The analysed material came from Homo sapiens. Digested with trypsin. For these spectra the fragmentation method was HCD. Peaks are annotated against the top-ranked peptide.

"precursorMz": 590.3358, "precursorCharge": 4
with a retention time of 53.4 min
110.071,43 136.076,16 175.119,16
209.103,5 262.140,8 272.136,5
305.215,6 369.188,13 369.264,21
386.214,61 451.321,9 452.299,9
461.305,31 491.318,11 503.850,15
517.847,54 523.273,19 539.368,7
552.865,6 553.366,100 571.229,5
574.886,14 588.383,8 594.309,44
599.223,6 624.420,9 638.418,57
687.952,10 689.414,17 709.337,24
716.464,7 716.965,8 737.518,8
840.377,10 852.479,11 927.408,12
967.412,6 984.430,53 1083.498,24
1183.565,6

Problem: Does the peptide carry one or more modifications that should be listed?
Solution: Yes. Mods: a TMTpro tag on the N-terminus and a TMTpro tag on K1.

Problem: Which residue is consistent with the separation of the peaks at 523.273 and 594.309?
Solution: The observed gap, 71.036, agrees with the residue mass of alanine (A), 71.037.

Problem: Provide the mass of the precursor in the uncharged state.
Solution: 2357.314 Da, from (m/z − 1.00728) × 4.

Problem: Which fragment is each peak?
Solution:
110.07	imm(H)
175.12	y1
209.10	int AH
262.14	y4++
272.14	y2-NH3
305.22	intact tag
369.19	y3-NH3
369.26	b1++
386.21	y3
452.30	b3-H2O++
461.31	b3++
517.85	b4++
523.27	y4
553.37	b5++
594.31	y5
638.42	b7++
687.95	b8++
709.34	y6
716.46	b9++
716.97	b9++ isotope
737.52	b1
840.38	y7
927.41	y8
967.41	y9-NH3
984.43	y9
1083.50	y10

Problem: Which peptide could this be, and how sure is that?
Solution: (+304.21)-K(+304.21)PSIAAVVGSMDAHPNR
Match confidence: 99%

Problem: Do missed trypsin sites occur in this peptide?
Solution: The peptide contains none.

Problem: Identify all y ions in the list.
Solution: y1, y3, y4, y5, y6, y7, y8, y9 and y10.

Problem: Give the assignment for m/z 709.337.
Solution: The peak at m/z 709.337 is the ion y6, which here means the last 6 residues (DAHPNR), charge 1+.

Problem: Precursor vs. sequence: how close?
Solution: Computed m/z 590.3356, giving +0.3 ppm error.